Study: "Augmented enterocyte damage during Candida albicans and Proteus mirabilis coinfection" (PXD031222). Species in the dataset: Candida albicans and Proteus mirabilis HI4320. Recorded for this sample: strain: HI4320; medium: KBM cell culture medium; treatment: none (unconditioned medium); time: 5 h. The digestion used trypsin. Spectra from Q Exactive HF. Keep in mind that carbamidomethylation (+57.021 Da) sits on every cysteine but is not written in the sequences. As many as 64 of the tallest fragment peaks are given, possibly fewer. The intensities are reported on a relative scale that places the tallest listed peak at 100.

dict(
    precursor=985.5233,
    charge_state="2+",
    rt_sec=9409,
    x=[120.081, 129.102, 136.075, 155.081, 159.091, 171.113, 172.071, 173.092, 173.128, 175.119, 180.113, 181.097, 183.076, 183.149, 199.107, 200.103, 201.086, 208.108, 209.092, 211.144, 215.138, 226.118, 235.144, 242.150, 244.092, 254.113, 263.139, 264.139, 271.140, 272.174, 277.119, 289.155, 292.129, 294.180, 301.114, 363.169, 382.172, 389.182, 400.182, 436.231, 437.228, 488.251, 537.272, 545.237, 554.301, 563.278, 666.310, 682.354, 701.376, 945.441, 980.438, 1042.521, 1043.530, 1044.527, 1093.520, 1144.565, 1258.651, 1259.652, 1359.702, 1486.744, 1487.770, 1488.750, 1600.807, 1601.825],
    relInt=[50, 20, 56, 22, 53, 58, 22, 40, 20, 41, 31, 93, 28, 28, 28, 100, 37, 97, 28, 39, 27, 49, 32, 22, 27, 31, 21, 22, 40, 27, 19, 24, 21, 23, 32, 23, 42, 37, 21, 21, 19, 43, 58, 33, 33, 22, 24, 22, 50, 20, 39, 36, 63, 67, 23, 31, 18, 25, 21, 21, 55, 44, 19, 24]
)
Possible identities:
1) QPPTVGALLIWQEGGEFK (very likely, 90%)
Modifications: none
Formula: C92H140N22O26
Intensity explained: 24%
Cleavages seen: 6 of 17
From protein: Bifunctional glutathionylspermidine synthetase/amidase [includes: glutathionylspermidine synthase and glutathionylspermidine amidase (gsp, B4EUC1)
Location: 110-127
Precursor neutral mass: 1969.032 Da
Residues the ladder does not order: Q1-P2, P3-L9, W11-Q12, G14-E16, F17-K18
Interpreted peaks:
immonium F: 120.08
y1-H2O: 129.10
immonium W: 159.09
b2-H2O: 208.11
b2-NH3: 209.09
b2: 226.12
int(GAL): 242.15
int(EGG): 244.09
y2: 294.18
y5: 537.27
b6-NH3: 563.28
y6: 666.31
y8: 980.44
y9: 1093.52